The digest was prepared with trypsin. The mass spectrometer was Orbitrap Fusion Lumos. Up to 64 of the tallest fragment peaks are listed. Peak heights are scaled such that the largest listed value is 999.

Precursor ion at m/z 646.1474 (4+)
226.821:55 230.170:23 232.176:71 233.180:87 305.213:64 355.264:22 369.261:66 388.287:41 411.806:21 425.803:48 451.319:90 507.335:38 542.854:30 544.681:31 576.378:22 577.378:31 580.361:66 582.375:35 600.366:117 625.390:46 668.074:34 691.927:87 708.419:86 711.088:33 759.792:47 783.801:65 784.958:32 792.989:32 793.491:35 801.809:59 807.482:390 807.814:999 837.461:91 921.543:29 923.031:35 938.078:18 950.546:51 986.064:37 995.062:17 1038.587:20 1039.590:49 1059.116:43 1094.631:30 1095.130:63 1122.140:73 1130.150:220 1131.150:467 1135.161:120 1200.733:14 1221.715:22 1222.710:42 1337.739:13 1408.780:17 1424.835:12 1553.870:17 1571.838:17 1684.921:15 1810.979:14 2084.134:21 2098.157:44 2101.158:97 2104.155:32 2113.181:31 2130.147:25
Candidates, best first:
- (+304.21)-K(+304.21)IYADK(+304.21)LEQEK(+304.21)	secure, 99%
Modifications: a TMTpro tag on the N-terminus, a TMTpro tag on K1, a TMTpro tag on K6 and a TMTpro tag on K11 | Formula: C93[13C]28H201N19[15N]8O32 | Intensity explained: 23% | Bond coverage: 10 of 10 | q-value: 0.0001 | Measured neutral mass: 2580.560 Da | Residues whose order the peaks leave open: none
Ions assigned: intact tag = 305.213 | b1++ = 369.261 | b2++ = 425.803 | y1 = 451.319 | b3++ = 507.335 | b4++ = 542.854 | b6+++ = 544.681 | y2 = 580.361 | b7+++ = 582.375 | b5++ = 600.366 | b8+++ = 625.390 | b9+++ = 668.074 | y6++ = 691.927 | y3 = 708.419 | b10+++ = 711.088 | y8++ = 784.958 | y4 = 837.461 | y10++ = 923.031 | y5 = 950.546